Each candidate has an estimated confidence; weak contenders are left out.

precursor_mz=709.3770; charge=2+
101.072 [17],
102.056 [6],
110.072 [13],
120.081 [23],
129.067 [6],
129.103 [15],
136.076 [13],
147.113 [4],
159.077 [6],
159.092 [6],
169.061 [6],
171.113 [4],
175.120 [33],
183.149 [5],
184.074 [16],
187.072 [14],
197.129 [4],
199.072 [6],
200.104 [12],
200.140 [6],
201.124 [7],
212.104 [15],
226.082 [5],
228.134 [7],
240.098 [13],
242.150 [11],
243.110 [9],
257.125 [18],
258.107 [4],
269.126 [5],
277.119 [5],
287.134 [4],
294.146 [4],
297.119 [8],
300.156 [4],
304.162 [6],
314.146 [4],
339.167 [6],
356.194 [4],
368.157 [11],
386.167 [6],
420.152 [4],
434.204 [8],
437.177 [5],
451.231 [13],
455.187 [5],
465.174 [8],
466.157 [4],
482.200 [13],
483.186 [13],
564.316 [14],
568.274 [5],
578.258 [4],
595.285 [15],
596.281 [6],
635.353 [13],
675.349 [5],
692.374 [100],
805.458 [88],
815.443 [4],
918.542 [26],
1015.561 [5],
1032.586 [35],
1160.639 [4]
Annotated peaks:
ion	m/z
y1 +R	175.120
y2 +E	304.162
y3 +F	451.231
y4 +L	564.316
y5 +A	635.353
y6 +G	692.374
y7 +L	805.458
y8 +L	918.542
y9 +N	1032.586
y10 +Q	1160.639
b2 +EG	187.072
b3 +A	258.107
b4 +Q	386.167
y2-NH3	287.134
y3-NH3	434.204
y6-NH3	675.349
y9-NH3	1015.561
b2-H2O	169.061
b3-H2O	240.098
b4-H2O	368.157
b5-H2O	482.200
b5-NH3	483.186
b6-H2O	595.285
a1	102.056
a2	159.077
int. GA	129.067
int. LG	171.113
int. AQ	200.104
int. NL-CO	200.140
int. NL	228.134
int. LGA	242.150
int. QN	243.110
int. GAQ	257.125
int. FE	277.119
int. AQN	314.146
int. QNL	356.194
immonium Q	101.072
immonium F	120.081
First choice: EGAQNLLGALFER, confident, 99%
Chemical formula: C62H100N18O20
Calculated mass: 1416.7361 Da
Intensity explained: 76%
Cleavages seen: 11 of 12
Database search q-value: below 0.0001
Organism: Neurospora crassa
Neutral mass: 1416.739 Da

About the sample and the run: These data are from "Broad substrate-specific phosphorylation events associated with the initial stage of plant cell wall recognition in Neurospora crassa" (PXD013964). Taxonomy: Neurospora crassa. Experimental condition: strain: FGSC 2489; genotype: wild type; medium: Vogel's salts, pre-grown on 2% sucrose; treatment: cellobiose; dose: 0.5%; time: 2 minute. Proteolysis: trypsin. The instrument was Q Exactive.